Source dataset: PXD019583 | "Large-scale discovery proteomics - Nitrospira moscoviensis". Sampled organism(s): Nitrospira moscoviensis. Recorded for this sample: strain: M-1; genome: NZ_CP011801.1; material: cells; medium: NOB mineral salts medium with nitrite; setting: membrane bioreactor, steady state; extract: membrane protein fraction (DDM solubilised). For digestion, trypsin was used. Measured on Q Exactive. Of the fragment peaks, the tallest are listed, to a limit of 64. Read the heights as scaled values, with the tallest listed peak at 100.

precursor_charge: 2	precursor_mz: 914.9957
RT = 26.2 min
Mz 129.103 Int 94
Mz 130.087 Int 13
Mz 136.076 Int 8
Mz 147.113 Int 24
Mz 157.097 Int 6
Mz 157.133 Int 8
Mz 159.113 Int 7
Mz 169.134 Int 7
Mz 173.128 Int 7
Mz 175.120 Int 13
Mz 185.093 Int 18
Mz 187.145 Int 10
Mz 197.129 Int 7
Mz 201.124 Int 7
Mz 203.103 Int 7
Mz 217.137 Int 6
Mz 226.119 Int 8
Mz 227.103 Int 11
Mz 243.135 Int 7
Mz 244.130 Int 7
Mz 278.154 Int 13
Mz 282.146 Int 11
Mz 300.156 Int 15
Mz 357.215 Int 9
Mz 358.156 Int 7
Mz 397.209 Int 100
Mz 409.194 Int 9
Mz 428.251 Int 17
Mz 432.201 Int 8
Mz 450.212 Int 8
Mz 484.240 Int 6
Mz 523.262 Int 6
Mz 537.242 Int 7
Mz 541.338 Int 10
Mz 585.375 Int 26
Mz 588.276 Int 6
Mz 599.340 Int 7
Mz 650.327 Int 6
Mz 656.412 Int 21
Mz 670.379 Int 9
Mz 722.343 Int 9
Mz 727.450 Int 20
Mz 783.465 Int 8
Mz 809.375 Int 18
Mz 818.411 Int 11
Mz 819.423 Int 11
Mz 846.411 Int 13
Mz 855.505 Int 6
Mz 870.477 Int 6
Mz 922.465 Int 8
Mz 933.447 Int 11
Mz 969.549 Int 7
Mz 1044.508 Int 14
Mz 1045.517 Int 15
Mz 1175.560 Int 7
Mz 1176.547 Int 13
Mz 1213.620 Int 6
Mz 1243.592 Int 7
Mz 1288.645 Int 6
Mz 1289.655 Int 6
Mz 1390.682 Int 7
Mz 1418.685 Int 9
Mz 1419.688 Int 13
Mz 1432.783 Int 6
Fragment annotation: 203.10 is y2+ +SP, 300.16 is y3+ +P, 397.21 is y4+ +P, 484.24 is y5+ +S, 846.41 is y9+, 933.45 is y10+ +S, 1288.65 is y13+ +EIL, 428.25 is b4+, 541.34 is b5+ +L, 670.38 is b6+ +E, 783.47 is b7+ +I, 1432.78 is b14+, 185.09 is y2-H2O+, 282.15 is y3-H2O+, 870.48 is y17-H2O++, 157.13 is a2+, 226.12 is internal PAG, 357.22 is internal LKD, 450.21 is internal PAGHS, 1289.66 is y13+ iso1
Candidates:
1) ALKDLEILSPAGHSPPSP (firm, 99%)
Modified residues: none
Theoretical neutral mass: 1827.9731 Da
Explained intensity: 35%
Bond coverage: 10 of 17
Protein: Tetratricopeptide repeat protein (NITMOv2_3816, A0A0K2GGZ1)
Location: 143-160
Probable co-eluting peptide: VTNNSSGEHGFLLTADENQAAPTVLR [z=3] - 175.12 is y1+, 201.12 is b2+, 585.38 is y5+, 656.41 is y6+, 727.45 is y7+, 855.51 is y8+, 969.55 is y9+, 1213.62 is y11+